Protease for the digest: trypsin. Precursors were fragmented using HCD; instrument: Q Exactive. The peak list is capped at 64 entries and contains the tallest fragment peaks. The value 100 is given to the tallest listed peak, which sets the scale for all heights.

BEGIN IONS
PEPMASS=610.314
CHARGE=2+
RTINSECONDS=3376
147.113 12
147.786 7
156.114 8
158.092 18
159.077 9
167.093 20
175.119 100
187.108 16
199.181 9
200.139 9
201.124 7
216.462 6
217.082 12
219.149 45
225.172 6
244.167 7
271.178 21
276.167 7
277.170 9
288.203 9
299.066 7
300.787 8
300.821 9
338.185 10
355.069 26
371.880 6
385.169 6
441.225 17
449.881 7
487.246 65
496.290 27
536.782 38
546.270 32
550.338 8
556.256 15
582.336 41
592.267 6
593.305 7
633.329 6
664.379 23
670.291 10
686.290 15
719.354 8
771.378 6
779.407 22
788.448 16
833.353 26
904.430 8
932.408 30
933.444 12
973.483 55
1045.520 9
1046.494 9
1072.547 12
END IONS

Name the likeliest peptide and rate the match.
FVH[+57.0215]DNYVIR
Posterior probability: 90%

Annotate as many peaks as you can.
158.09 [y1-NH3] | 175.12 [y1] | 219.15 [a2] | 271.18 [y2-NH3] | 288.20 [y2] | 441.23 [b3] | 487.25 [y7²⁺] | 536.78 [y8²⁺] | 550.34 [y4] | 556.26 [b4] | 664.38 [y5] | 670.29 [b5] | 779.41 [y6] | 833.35 [b6] | 904.43 [a7] | 932.41 [b7] | 973.48 [y7] | 1045.52 [b8] | 1072.55 [y8]

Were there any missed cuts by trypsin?
No missed sites.

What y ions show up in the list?
y1, y2, y4, y5, y6, y7 and y8.